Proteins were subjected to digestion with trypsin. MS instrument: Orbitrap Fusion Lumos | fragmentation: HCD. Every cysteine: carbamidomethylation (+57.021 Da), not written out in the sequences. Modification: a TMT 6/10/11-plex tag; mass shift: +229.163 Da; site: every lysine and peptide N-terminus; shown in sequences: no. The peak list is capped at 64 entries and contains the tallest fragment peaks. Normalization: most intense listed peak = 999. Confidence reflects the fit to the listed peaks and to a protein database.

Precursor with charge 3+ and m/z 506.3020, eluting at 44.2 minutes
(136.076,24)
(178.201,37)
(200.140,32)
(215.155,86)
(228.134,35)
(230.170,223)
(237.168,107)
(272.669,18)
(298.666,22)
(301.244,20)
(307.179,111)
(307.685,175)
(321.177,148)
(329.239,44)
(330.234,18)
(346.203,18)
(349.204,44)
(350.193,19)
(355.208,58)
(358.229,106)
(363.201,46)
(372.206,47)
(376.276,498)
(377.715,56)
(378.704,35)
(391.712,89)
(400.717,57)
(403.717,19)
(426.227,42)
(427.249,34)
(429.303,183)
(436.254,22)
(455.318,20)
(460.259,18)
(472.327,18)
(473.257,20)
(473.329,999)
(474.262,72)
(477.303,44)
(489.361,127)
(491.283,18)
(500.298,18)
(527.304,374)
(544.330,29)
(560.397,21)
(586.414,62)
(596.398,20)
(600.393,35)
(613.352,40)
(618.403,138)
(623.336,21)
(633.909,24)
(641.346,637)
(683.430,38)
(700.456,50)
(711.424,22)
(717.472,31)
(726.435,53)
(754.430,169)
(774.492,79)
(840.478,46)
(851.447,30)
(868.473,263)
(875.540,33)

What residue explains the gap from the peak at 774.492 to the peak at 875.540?
The two peaks differ by 101.048; this matches threonine (T), residue mass 101.048.

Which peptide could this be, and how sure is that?
QFHTGVEIK
Estimated probability: 0.99

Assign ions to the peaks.
  230.170 cleaved tag
  330.234 a1
  358.229 b1
  363.201 b4-H2O++
  372.206 b4++
  376.276 y1
  391.712 b5-H2O++
  400.717 b5++
  477.303 a2
  489.361 y2
  500.298 p-H2O+++
  600.393 y3-H2O
  618.403 y3
  717.472 y4
  774.492 y5
  875.540 y6

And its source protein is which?
Protein argonaute-3 (Ago3, Q8CJF9), residues 442 to 450.